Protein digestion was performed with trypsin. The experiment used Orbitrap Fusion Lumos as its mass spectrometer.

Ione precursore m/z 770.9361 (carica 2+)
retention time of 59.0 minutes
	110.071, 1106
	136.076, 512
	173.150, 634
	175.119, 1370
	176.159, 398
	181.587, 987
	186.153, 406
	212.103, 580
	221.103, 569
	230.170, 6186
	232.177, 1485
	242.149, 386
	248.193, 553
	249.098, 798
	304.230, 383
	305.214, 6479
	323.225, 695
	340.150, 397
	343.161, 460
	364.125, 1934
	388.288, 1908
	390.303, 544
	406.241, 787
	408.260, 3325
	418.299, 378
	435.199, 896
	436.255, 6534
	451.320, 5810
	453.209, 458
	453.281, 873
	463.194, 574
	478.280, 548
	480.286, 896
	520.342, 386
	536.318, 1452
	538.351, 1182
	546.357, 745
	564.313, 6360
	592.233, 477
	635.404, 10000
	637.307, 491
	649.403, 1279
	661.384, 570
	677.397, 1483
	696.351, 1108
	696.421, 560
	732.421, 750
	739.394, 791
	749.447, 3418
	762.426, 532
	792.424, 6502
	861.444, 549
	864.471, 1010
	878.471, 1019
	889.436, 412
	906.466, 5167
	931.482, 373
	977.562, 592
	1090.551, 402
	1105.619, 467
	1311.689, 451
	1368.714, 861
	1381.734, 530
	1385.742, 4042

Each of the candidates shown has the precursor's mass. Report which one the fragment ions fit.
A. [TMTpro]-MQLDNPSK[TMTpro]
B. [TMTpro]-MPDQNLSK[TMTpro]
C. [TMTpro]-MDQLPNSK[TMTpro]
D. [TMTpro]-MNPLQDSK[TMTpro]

Choose A, [TMTpro]-MQLDNPSK[TMTpro]. How many b and y ions does each candidate match? 13 for A, 5 for B, 7 for C and 5 for D.

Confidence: near certain
Annotation: 635.40 (y3); 436.26 (b1); 792.42 (b4); 305.21 (tag ion); 564.31 (b2); 451.32 (y1); 906.47 (b5); 749.45 (y4); 408.26 (a1); 677.40 (b3); 536.32 (a2); 649.40 (a3); 538.35 (y2); 878.47 (a5); 864.47 (y5); 732.42 (y4-NH3); 977.56 (y6); 212.10 (internal-NP); 762.43 (prec-NH3++); 1105.62 (y7); 343.16 (internal-LDN); 889.44 (b5-NH3); 1090.55 (b7); 520.34 (y2-H2O); 242.15 (internal-QL)